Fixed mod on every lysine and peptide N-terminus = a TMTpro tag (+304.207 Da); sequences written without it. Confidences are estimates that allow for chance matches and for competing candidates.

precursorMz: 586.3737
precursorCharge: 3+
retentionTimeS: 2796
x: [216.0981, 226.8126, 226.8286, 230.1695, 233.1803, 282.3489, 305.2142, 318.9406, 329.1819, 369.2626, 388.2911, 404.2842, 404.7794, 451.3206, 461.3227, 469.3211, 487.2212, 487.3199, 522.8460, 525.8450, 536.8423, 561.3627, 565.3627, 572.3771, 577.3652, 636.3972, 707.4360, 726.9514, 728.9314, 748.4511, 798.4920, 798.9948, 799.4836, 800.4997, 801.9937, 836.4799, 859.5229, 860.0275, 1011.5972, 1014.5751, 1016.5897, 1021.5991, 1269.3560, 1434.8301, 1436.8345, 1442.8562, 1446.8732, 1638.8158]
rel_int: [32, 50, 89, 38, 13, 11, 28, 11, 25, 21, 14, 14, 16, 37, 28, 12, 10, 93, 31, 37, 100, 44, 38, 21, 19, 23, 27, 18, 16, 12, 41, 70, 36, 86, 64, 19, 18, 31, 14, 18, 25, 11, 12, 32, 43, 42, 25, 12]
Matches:
1. KAIEAAGGK	firm
Modified residues: only the fixed ones; Molecular formula: C60[13C]21H140N14[15N]6O21; Calculated monoisotopic mass: 1756.1029 Da; Explained intensity: 21%; Backbone bonds with an ion: 7 of 8; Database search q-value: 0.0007; Organism: Bdellovibrio bacteriovorus; Neutral mass: 1756.099 Da; Residues the ladder does not order: none
What each peak is: 451.3206 (y1), 565.3627 (y3), 636.3972 (y4), 707.4360 (y5), 836.4799 (y6), 369.2626 (b1^2), 404.7794 (b2^2), 461.3227 (b3^2), 525.8450 (b4^2), 561.3627 (b5^2), 305.2142 (cleaved tag)

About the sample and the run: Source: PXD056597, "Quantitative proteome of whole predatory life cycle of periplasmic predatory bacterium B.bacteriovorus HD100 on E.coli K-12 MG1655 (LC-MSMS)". Sample source (organism): Bdellovibrio bacteriovorus HD100. Recorded for this sample: strain: HD100 and K-12 MG1655; material: cell pellet; genotype: wild type; medium: Ca/HEPES buffer. Digestion was done with trypsin. The experiment used Orbitrap Fusion Lumos as its mass spectrometer.